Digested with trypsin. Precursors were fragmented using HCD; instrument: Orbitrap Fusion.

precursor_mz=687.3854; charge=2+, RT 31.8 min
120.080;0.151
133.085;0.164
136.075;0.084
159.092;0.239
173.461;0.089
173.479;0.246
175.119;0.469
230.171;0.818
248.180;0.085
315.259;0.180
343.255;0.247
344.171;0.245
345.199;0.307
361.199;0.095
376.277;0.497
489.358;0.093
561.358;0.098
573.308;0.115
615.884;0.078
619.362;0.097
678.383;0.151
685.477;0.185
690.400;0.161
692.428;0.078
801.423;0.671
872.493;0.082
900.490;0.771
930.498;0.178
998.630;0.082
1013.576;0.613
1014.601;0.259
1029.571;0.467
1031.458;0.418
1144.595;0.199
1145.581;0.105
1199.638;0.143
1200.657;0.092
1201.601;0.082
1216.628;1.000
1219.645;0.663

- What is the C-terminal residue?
  Arginine, symbol R.

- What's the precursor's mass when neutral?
  1372.756 Da, found by subtracting 1.00728 from the m/z and multiplying the difference by 2.

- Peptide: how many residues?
  9 amino acid residues.

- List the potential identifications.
  [+229.1629]-DVEDLVLWR (99%)

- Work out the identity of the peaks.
  y1 +R = 175.119, y2 +W = 361.199, y7 = 930.498, y8 +V = 1029.571, b1 +[+229.1629]-D = 345.199, b3 +VE = 573.308, b5 +DL = 801.423, b6 +V = 900.490, b7 +L = 1013.576, b8 +W = 1199.638, y2-NH3 = 344.171, a6 = 872.493, prec-H2O^2 = 678.383, imm(W) = 159.092, tag ion = 230.171

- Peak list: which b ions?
  b1, b3, b5, b6, b7 and b8.

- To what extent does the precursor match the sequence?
  m/z calculated: 687.3850. Resulting error: +0.6 ppm.